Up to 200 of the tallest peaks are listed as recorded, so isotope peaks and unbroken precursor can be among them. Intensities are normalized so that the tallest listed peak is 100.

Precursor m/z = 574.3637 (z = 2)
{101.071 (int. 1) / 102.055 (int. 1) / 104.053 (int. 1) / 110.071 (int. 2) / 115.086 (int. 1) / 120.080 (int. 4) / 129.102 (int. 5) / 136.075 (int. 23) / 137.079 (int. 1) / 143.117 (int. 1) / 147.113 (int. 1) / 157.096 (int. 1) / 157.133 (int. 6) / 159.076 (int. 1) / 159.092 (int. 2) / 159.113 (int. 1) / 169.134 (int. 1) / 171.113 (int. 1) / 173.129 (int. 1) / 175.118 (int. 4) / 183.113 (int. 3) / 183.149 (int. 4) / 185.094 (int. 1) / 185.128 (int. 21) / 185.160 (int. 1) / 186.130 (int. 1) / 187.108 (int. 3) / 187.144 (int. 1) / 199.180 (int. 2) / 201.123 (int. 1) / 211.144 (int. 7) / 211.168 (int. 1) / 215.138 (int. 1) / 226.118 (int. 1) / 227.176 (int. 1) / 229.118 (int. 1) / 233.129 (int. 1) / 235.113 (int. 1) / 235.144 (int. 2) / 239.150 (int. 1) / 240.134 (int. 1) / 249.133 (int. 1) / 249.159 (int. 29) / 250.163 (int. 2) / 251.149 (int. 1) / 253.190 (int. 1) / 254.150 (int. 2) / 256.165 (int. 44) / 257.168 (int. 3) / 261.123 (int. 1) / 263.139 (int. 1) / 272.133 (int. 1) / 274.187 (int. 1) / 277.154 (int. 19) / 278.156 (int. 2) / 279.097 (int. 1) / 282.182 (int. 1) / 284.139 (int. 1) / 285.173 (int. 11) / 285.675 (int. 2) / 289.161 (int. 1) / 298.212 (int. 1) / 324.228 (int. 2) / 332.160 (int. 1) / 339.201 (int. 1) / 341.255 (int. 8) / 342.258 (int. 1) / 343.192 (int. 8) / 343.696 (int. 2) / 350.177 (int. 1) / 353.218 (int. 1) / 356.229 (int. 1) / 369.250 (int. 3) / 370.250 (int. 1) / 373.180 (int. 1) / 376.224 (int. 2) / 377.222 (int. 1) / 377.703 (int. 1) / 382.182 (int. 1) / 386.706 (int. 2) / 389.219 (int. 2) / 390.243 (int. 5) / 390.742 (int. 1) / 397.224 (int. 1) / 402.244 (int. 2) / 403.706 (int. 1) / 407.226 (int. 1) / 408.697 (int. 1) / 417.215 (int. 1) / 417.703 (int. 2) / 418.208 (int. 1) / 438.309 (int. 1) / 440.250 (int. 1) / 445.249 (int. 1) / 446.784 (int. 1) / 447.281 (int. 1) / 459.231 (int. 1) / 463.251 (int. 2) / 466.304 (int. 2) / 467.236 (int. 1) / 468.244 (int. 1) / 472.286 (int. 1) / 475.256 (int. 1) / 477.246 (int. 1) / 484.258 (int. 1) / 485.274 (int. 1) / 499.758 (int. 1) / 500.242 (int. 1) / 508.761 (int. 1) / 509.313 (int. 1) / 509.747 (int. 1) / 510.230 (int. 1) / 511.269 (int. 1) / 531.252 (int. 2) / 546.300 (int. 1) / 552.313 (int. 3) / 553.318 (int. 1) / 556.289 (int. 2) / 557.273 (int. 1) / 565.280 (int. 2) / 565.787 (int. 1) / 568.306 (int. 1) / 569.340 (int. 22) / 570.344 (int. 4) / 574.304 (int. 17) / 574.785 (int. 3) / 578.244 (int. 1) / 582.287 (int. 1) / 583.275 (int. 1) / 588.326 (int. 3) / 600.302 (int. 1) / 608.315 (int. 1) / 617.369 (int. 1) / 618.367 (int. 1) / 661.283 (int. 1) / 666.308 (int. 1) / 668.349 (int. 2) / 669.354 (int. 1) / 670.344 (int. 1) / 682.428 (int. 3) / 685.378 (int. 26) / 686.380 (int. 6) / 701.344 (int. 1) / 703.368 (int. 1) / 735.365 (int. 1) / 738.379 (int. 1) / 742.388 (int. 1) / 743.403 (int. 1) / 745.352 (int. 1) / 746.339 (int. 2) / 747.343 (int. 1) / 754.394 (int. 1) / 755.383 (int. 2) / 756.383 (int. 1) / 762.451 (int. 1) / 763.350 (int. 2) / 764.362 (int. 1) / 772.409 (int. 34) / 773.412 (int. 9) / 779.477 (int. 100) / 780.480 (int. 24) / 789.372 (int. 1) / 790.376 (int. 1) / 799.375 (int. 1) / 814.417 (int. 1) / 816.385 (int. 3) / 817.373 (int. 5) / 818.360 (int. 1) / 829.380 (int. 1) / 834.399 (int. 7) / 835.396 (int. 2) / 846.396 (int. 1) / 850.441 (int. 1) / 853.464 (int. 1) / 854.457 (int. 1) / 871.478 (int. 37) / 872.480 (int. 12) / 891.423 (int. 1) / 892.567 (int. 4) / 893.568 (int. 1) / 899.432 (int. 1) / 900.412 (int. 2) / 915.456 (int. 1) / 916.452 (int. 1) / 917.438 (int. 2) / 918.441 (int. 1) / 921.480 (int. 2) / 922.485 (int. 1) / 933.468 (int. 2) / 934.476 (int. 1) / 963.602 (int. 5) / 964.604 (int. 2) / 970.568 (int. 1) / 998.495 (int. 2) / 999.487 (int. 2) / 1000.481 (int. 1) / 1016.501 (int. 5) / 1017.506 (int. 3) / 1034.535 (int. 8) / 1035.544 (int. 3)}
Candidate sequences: {"LAALPLPPSIR": "high"}
Modified residues: none | Theoretical neutral mass: 1146.7125 Da | Mass error: +0.3 ppm | Intensity explained: 43% | Source protein: Conserved hypothetical membrane protein (Amuc_0135, B2ULT5) | Residues: 212-222 | Species: Akkermansia muciniphila | Observed mass: 1146.713 Da
Explained peaks: y7 (779.477), b3 (256.165), y7 isotope (780.480), y5 (569.340), b2 (185.128), y5++ (285.173), a4 (341.255), int LP (211.144), a2 (157.133), y9 (963.602), y7++ (390.243), int LP-CO (183.149), y1 (175.118), y5 isotope (570.344), y8 (892.567), y5-NH3 (552.313), b4 (369.250), y6 (682.428), b3 isotope (257.168), int SI-H2O (183.113), int LPL (324.228), y5++ isotope (285.675), y9 isotope (964.604), b5 (466.304), y8++ (446.784), int AALP (353.218), y4 (472.286), y7-NH3 (762.451), int SI-CO (173.129), int SI (201.123), y8 isotope (893.568), b2 isotope (186.130), y7++ isotope (390.742), y10-NH3++ (509.313), y5-NH3 isotope (553.318), int ALP (282.182), a4 isotope (342.258), a5 (438.309), int PS (185.094), b4 isotope (370.250), int PS-CO (157.096)
Probably co-isolated: LYVSPWLNR (2+), giving b2 (277.154), y2 (289.161), b3 (376.224), y3 (402.244), b4 (463.251), y4 (588.326), y5 (685.378), y6 (772.409), y7 (871.478), y8 (1034.535)

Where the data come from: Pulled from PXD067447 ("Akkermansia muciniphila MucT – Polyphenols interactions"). The sample was prepared from Akkermansia muciniphila ATCC BAA-835. Enzyme used for proteolysis: trypsin. Which instrument and fragmentation? Orbitrap Exploris 480 and HCD.